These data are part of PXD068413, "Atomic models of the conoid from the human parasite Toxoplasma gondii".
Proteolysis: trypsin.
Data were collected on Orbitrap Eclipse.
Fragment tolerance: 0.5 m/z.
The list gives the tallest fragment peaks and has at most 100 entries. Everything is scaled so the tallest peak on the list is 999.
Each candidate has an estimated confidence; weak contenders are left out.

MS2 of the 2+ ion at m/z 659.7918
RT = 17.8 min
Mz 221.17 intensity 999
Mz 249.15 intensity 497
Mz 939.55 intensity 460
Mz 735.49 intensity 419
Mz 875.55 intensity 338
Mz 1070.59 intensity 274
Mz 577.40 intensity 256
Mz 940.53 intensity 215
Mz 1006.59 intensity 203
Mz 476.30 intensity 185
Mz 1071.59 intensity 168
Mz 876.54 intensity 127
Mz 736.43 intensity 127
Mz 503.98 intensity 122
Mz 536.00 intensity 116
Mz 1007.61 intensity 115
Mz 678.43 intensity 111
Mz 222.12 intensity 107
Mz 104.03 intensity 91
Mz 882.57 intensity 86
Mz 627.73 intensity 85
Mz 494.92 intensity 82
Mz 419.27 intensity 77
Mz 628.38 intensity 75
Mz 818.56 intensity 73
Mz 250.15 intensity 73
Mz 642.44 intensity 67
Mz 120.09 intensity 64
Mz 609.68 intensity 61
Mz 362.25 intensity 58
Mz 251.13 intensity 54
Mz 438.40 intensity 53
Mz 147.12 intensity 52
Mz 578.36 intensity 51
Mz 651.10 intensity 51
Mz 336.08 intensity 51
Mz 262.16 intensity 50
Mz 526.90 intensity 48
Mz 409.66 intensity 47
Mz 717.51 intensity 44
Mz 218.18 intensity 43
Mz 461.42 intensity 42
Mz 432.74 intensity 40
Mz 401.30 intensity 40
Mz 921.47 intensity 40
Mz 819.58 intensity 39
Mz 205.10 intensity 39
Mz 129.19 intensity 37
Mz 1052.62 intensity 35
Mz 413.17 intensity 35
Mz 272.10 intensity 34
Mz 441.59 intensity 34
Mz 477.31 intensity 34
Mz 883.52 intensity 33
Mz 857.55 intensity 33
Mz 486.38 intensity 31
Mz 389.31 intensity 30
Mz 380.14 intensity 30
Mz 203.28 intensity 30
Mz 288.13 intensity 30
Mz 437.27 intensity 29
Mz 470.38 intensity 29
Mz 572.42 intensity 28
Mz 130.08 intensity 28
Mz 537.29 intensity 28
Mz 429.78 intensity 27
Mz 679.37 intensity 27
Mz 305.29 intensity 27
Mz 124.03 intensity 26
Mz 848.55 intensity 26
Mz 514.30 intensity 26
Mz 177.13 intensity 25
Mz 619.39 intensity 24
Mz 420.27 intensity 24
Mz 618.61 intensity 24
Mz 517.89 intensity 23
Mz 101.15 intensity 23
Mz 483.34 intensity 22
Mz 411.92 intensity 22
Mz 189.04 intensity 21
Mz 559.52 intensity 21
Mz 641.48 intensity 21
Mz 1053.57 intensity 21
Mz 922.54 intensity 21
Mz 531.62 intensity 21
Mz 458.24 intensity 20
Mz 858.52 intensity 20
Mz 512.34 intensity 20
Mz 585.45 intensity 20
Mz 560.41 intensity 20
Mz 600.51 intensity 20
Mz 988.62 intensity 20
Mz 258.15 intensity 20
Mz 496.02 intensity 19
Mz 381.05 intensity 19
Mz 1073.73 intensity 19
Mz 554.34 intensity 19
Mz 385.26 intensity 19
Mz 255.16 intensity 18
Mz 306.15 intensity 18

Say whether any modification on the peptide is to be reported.
Yep: oxidation on M5.

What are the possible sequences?
TFMGM(+15.99)GTTGGGSAK - confident, 99%

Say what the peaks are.
104.03: immonium M; 120.09: immonium F; 129.19: y1-H2O; 147.12: y1; 218.18: y2; 221.17: a2; 249.15: b2; 305.29: y3; 401.30: y5-H2O; 437.27: b4; 476.30: y6; 477.31: y6 isotope; 536.00: y12++; 577.40: y7; 578.36: y7 isotope; 641.48: b6; 678.43: y8; 679.37: y8 isotope; 717.51: y9-H2O; 735.49: y9; 736.43: y9 isotope; 882.57: y10; 883.52: y10 isotope; 921.47: y11-H2O; 939.55: y11; 940.53: y11 isotope; 1052.62: y12-H2O; 1070.59: y12; 1071.59: y12 isotope

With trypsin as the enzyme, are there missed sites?
No.

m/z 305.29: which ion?
m/z 305.29 is identified as y3, representing the last 3 residues (SAK), charge 1+.

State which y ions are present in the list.
y1, y2, y3, y6, y7, y8, y9, y10, y11 and y12.